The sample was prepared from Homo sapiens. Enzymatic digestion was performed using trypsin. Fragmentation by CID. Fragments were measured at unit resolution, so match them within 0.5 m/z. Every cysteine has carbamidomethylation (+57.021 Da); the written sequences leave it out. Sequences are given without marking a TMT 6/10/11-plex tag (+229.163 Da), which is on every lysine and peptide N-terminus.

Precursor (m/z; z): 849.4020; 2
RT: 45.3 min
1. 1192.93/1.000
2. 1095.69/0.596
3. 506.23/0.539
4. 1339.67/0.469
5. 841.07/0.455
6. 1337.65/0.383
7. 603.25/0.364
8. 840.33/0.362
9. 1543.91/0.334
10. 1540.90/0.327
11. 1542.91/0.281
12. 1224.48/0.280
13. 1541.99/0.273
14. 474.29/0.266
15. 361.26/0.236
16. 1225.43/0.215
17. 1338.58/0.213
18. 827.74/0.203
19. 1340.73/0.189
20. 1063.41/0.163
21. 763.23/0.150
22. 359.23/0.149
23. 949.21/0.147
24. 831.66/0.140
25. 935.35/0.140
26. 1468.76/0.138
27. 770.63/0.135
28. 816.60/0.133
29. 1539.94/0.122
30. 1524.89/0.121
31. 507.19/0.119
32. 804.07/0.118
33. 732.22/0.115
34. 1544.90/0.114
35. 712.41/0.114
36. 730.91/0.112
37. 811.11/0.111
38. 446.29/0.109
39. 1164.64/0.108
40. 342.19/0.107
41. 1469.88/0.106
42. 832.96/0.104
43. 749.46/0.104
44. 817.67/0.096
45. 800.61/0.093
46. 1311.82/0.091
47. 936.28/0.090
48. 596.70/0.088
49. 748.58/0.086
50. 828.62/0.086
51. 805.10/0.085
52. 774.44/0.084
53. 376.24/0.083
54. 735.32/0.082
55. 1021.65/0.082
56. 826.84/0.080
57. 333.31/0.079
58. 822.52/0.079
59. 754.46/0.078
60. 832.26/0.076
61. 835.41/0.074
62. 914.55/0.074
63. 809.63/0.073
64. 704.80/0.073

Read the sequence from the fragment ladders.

For precursor m/z 849.4020 and charge 2+: neutral mass 1696.789 Da.

y ions in order from the C-terminus, measured from water plus a proton (19.018):
y(n) 359.23: +340.21 = an unassigned stretch
y(n) 506.23: +147.00 = F
y(n) 749.46: +243.23 = a gap consistent with D + Q, or E + N, or G + W, or R + S
y(n) 935.35: +185.89 = W
y(n) 1095.69: +160.34 = C(+57.02)
y(n) 1224.48: +128.79 = E
y(n) 1337.65: +113.17 = L/I
Gap from the last y ion to MH+: 360.15 = M with the terminal +229.16

b series, N-terminal end first, starting from the mass of a proton (1.007):
b1 361.26: +360.25 = M with the terminal +229.16
b2 474.29: +113.03 = L/I
b3 603.25: +128.96 = E
b4 763.23: +159.98 = C(+57.02)
b6 1063.41: +300.18 = a gap consistent with H + Y, or N + W
b8 1339.67: +276.26 = a gap consistent with E + F, or E + M(+15.99), or L/I + Y
The last b ion falls 340.12 short of MH+ minus water, which corresponds to an unassigned stretch

Between the cleavages of b 1063.41 and y 749.46, by the precursor mass: 114.07 = N
Between the cleavages of b 1063.41 and y 506.23, by the precursor mass: 129.16 = E

Partial sequence: MLECWNEF<gap 340.21>. Any L could be I.

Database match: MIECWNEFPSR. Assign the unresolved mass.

The gap of 340.21 is PSR, calculated 340.186.
Peptide mass: 1696.790 Da (calculated).

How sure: secure
Ions assigned: 1095.69 y8+, 506.23 y4+, 1339.67 b8+, 1337.65 y10+, 603.25 b3+, 840.33 precursor-H2O++, 1224.48 y9+, 474.29 b2+, 361.26 b1+, 1225.43 y9+ isotope, 1338.58 y10+ isotope, 1340.73 b8+ isotope, 1063.41 b6+, 763.23 b4+, 359.23 y3+, 935.35 y7+, 507.19 y4+ isotope, 732.22 y6-NH3+, 446.29 a2+, 342.19 y3-NH3+, 749.46 y6+, 936.28 y7+ isotope, 735.32 a4+, 333.31 a1+